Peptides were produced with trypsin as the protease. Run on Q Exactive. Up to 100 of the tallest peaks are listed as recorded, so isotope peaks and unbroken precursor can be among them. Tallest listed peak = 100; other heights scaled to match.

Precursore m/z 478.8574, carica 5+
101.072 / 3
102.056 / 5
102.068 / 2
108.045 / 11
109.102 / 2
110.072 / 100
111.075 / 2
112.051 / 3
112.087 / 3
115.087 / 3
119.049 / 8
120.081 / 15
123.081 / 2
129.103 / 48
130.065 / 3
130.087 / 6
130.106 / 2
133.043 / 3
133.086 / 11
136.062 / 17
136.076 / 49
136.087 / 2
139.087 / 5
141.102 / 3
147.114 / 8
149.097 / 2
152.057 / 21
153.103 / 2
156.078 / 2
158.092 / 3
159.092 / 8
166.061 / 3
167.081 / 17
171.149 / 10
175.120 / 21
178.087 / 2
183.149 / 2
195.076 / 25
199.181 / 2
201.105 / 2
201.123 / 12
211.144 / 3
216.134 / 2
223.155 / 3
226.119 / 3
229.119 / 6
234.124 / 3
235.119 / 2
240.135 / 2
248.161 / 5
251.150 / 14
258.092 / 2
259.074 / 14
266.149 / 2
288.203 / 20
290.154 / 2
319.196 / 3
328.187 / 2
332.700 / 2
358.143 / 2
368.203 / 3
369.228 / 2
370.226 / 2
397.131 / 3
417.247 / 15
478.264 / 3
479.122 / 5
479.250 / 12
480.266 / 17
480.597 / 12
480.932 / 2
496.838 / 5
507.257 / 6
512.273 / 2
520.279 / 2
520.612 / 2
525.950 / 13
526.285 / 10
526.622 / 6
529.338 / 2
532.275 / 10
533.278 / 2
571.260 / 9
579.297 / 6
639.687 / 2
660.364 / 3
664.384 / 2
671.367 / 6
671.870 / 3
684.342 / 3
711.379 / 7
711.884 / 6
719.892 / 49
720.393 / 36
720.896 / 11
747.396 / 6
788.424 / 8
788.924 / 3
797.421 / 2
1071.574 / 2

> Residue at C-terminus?
The residue is arginine (R).

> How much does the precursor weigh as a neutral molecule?
Take the m/z, subtract 1.00728, multiply what remains by 5, and you get 2389.251 Da.

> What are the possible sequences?
  QM[Oxidation]VVDILHPNRPNISKDELR: 0.99

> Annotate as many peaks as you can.
- a1, 101.072
- Imm-E, 102.056
- Imm-H, 110.072
- Imm-H iso1, 111.075
- Imm-R-NH3, 112.087
- y1-NH3, 158.092
- y1, 175.120
- int. IS, 201.123
- int. SK, 216.134
- int. LH-CO, 223.155
- int. DI, 229.119
- int. HP, 235.119
- int. LH, 251.150
- b2-H2O, 258.092
- b2-NH3, 259.074
- y2, 288.203
- int. VDI, 328.187
- b3-NH3, 358.143
- int. PNR, 368.203
- y3, 417.247
- y13 3+, 525.950
- y13 3+ iso1, 526.285
- y13 3+ iso2, 526.622
- y4, 532.275
- y4 iso1, 533.278
- b5-H2O, 571.260
- int. PNRPN, 579.297
- y16 3+, 639.687
- y5, 660.364
- y11 2+, 671.367
- y11 2+ iso1, 671.870
- b6-H2O, 684.342
- y12-NH3 2+, 711.379
- y12-NH3 2+ iso1, 711.884
- y12 2+, 719.892
- y12 2+ iso1, 720.393
- y12 2+ iso2, 720.896
- y6, 747.396
- y13 2+, 788.424
- y13 2+ iso1, 788.924
- b7-H2O, 797.421
- y9, 1071.574